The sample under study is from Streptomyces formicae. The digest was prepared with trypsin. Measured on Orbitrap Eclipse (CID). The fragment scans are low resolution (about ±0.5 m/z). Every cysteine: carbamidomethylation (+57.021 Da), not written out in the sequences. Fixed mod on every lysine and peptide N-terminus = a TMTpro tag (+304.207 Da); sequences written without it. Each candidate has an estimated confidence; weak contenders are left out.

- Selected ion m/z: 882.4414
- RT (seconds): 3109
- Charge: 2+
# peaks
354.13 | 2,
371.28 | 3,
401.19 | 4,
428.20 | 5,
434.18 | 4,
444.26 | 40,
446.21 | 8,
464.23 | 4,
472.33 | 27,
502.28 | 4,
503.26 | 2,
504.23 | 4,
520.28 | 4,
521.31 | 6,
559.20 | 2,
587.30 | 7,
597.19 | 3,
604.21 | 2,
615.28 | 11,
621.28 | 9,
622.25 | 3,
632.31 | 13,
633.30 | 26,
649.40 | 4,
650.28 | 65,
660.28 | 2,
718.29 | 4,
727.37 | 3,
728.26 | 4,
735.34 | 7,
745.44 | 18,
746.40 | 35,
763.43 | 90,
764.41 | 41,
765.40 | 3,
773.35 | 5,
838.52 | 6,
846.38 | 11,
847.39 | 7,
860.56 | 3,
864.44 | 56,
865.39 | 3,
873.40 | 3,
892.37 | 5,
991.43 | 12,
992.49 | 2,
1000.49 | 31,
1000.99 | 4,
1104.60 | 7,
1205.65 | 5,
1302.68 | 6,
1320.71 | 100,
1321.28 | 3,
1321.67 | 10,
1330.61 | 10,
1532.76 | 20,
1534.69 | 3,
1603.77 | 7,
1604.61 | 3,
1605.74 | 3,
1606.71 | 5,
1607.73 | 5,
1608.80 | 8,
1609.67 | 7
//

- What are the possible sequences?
  ESGADGAVLTDPDGR
Confidence in the match: 0.99

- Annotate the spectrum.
  1320.71 [b11], 864.44 [a7], 444.26 [y4], 746.40 [b5-H2O], 1000.49 [y10], 472.33 [y9++], 1532.76 [b13], 632.31 [b4-NH3], 991.43 [b8], 1330.61 [y14], 621.28 [a4], 1104.60 [b9], 1302.68 [b11-H2O], 521.31 [b2], 892.37 [b7], 773.35 [y7], 1205.65 [b10], 434.18 [b1], 649.40 [b4], 559.20 [y5], 660.28 [y6], 992.49 [b8 iso1]